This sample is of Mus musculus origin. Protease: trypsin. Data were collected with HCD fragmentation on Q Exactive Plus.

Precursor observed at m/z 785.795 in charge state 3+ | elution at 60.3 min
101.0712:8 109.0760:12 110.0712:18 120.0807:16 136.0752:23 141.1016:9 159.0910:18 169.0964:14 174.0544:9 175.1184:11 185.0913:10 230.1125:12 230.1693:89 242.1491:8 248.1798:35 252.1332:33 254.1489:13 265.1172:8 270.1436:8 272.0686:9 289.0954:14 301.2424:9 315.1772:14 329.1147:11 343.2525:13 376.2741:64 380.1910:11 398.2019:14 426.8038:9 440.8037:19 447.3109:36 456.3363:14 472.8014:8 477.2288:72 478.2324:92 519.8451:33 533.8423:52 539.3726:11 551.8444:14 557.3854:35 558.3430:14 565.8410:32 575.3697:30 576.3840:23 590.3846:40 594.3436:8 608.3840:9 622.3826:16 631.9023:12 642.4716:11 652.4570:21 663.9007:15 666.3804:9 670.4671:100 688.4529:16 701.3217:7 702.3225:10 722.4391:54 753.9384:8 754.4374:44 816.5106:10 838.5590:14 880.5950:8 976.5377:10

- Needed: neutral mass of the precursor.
  2354.363 Da, from (m/z − 1.00728) × 3.

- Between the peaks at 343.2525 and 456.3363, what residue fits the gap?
  The residue mass of leucine or isoleucine (L/I) is 113.0841, which matches the gap of 113.0838.

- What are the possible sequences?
  (tmt)-IITIPATQLAQC(cam)QLQAK(tmt)
Probability correct: 99%

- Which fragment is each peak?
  {"immonium Q": 101.07, "intact tag": 230.17, "internal PAT-H2O": 252.13, "internal PAT": 270.14, "b1": 343.25, "y1": 376.27, "internal PATQ": 398.20, "y2": 447.31, "b2": 456.34, "b3-H2O": 539.37, "b3": 557.39, "y3-NH3": 558.34, "y3": 575.37, "a4": 642.47, "b4-H2O": 652.46, "b4": 670.47, "y4": 688.45, "y5": 816.51, "b6": 838.56, "y6": 976.54}